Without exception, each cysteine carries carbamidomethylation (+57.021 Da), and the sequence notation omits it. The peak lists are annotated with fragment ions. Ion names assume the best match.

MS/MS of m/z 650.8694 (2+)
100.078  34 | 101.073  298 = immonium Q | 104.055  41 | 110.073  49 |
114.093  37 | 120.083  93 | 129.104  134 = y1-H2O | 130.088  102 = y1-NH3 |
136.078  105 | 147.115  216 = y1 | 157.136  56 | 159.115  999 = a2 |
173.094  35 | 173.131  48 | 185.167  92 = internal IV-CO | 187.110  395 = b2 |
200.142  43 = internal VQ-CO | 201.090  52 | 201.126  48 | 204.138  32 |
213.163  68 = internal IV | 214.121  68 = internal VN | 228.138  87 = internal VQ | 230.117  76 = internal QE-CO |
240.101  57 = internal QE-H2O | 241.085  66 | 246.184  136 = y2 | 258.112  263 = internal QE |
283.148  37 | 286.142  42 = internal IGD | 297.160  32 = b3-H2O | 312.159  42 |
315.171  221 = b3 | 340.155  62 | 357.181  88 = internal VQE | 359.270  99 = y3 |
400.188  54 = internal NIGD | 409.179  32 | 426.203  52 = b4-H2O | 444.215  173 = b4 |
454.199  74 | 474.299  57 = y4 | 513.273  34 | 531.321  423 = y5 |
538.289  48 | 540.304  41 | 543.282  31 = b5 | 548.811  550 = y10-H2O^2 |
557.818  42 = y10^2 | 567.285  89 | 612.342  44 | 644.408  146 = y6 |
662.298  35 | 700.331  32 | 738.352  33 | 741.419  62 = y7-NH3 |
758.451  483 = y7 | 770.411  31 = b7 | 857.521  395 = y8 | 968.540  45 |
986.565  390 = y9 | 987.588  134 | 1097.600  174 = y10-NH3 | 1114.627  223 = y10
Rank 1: SVQEVNIGDIVK
How sure: almost certain
Molecular formula: C56H97N15O20 | Precursor error: +16.0 ppm | Share of listed intensity explained: 82% | Cleavages seen: 10 of 11 | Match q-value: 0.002 | Observed mass: 1299.724 Da | Peptide ends: one end was not made by the enzyme | Order not fixed by the main ion series: S1-V2

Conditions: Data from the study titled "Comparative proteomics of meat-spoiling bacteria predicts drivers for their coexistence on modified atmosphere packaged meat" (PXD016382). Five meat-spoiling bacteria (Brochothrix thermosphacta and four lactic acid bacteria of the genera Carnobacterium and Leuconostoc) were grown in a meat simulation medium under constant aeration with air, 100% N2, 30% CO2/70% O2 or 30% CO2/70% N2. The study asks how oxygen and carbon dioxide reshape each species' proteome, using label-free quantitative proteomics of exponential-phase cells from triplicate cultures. Enzyme used for proteolysis: trypsin. Instrument: Q Exactive HF-X (fragmentation by HCD).